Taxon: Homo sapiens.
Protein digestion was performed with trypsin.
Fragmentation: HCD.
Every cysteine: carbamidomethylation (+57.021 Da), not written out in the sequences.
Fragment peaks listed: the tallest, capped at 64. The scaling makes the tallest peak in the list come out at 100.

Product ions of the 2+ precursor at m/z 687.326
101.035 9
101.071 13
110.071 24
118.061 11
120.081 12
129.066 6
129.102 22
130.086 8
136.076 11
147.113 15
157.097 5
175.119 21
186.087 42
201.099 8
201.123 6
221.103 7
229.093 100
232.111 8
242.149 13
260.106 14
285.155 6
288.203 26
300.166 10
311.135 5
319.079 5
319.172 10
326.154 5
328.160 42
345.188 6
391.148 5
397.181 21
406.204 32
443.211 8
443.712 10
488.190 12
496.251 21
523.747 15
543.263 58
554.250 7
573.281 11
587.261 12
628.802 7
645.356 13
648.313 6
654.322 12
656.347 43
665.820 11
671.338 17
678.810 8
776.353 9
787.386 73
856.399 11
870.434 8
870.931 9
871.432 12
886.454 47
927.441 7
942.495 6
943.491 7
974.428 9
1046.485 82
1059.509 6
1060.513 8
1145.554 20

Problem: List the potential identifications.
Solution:
  [Carbamyl]-GQVCVMIHSGSR | very high

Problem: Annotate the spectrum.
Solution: 101.035 (b1), 101.071 (imm Q), 110.071 (imm H), 175.119 (y1), 201.099 (a2), 229.093 (b2), 232.111 (int VC-CO), 260.106 (int VC), 300.166 (a3), 311.135 (b3-NH3), 319.172 (y3), 328.160 (b3), 391.148 (int CVM), 406.204 (y4), 488.190 (b4), 523.747 (y9(2+)), 543.263 (y5), 573.281 (y10(2+)), 587.261 (b5), 628.802 (y11-NH3(2+)), 656.347 (y6), 678.810 (parent-NH3(2+)), 787.386 (y7), 886.454 (y8), 1046.485 (y9), 1145.554 (y10)

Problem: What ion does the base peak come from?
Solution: m/z 229.093 corresponds to b2, i.e. the first 2 residues (GQ), charge 1+.

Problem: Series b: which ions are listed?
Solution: b1, b2, b3, b4 and b5.